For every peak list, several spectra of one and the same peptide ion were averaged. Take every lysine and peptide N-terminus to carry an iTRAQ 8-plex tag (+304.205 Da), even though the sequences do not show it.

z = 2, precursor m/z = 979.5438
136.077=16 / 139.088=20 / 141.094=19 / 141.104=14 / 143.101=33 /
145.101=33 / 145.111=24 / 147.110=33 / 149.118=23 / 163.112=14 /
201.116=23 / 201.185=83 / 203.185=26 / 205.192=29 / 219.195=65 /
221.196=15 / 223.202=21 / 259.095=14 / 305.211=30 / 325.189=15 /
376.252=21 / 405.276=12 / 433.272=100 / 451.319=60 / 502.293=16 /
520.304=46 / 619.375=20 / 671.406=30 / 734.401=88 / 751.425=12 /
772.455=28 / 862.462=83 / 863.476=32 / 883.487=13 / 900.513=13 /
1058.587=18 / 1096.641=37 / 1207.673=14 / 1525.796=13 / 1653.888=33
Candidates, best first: {"QSVDQPVQTGYK": 0.99}
Mods: only the fixed ones; Formula: C72[13C]14H140N22[15N]2O27; Source protein: ATP synthase subunit alpha (atpA, P0ABB0); Residues whose order the peaks leave open: P6-V7, G10-Y11
Fragment ions:
136.077=16 Imm-Y / 139.088=20 unassigned / 141.094=19 unassigned / 141.104=14 unassigned / 143.101=33 unassigned /
145.101=33 unassigned / 145.111=24 unassigned / 147.110=33 unassigned / 149.118=23 unassigned / 163.112=14 unassigned /
201.116=23 unassigned / 201.185=83 unassigned / 203.185=26 unassigned / 205.192=29 unassigned / 219.195=65 unassigned /
221.196=15 unassigned / 223.202=21 unassigned / 259.095=14 unassigned / 305.211=30 tag ion / 325.189=15 internal-QPV /
376.252=21 unassigned / 405.276=12 a1 / 433.272=100 b1 / 451.319=60 y1 / 502.293=16 b2-H2O /
520.304=46 b2 / 619.375=20 b3 / 671.406=30 y3 / 734.401=88 b4 / 751.425=12 unassigned /
772.455=28 y4 / 862.462=83 b5 / 863.476=32 b5+i / 883.487=13 y5-NH3 / 900.513=13 y5 /
1058.587=18 b7 / 1096.641=37 y7 / 1207.673=14 y8-NH3 / 1525.796=13 unassigned / 1653.888=33 unassigned

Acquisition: Biological source: Escherichia coli. Fragmented using HCD.